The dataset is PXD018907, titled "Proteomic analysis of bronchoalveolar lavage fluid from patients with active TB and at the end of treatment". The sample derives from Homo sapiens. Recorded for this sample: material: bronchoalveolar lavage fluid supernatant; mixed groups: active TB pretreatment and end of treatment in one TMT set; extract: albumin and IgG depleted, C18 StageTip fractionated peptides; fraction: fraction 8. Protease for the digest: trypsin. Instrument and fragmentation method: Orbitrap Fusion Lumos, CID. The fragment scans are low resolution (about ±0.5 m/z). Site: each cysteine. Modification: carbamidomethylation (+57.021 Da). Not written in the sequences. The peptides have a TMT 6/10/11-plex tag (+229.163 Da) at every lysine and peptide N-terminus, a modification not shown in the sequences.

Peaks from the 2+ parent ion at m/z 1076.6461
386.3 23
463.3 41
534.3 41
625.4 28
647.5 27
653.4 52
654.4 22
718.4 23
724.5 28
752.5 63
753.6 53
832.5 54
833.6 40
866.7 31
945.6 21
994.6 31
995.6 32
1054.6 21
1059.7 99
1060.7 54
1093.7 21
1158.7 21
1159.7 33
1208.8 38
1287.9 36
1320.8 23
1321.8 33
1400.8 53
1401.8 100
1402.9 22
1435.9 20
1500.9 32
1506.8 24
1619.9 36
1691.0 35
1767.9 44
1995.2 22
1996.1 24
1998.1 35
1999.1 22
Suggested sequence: GVGPLVNQVNINALASK
Confidence in the match: 0.99
Modifications: only the fixed ones; Formula: C90[13C]8H168N24[15N]2O27; Calculated mass: 2151.2781 Da; Intensity explained: 52%; Bonds covered: 12 of 16; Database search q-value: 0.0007; Observed mass: 2151.278 Da; Order not fixed by the main ion series: G1-V2, G3-L5, S16-K17
Fragment ions: b2 (386.3); y2 (463.3); y3 (534.3); a5 (625.4); y4 (647.5); b5 (653.4); b5 iso1 (654.4); y5 (718.4); a6 (724.5); b6 (752.5); y6 (832.5); b7 (866.7); y7 (945.6); b8 (994.6); y8 (1059.7); y8 iso1 (1060.7); b9 (1093.7); y9 (1158.7); b11 (1320.8); y11 (1400.8)